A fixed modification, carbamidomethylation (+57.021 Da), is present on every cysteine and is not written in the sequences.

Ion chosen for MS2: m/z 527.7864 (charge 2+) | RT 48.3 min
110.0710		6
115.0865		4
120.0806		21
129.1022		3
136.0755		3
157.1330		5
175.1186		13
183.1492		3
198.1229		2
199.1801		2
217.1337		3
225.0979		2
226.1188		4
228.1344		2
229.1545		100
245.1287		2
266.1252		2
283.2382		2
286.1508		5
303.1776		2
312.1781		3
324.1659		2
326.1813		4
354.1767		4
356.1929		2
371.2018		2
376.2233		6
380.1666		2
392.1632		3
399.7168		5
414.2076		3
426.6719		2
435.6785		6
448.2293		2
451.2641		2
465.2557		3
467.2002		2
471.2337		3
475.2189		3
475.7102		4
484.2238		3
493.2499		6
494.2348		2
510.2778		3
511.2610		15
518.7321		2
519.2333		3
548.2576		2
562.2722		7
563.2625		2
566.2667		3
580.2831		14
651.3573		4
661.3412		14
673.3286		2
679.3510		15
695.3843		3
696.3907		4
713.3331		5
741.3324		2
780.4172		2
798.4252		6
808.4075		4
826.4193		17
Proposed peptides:
1. INQHSVFPL, probability 0.99
PTMs: none
Calculated monoisotopic mass: 1053.5607 Da
Precursor error: -2.4 ppm
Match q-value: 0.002
Taxon: Glycine max
Observed mass: 1053.558 Da
Interpreted peaks: y2 = 229.15 | y3 = 376.22 | b2 = 228.13 | b3 = 356.19 | b4 = 493.25 | b5 = 580.28 | b6 = 679.35 | b7 = 826.42 | b5-H2O = 562.27 | b5-NH3 = 563.26 | b6-H2O = 661.34 | b7-H2O = 808.41 | a4 = 465.26 | a6 = 651.36 | a7 = 798.43 | FP-CO internal = 217.13 | HS internal = 225.10 | FP internal = 245.13 | QH internal = 266.13 | HSV internal = 324.17 | NQH internal = 380.17 | NQHS internal = 467.20 | HSVF internal = 471.23 | Imm-H = 110.07 | Imm-F = 120.08

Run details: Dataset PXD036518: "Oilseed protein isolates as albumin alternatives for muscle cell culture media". The digestion used trypsin. The mass spectrometer used was Orbitrap Exploris 480, with HCD as the fragmentation method.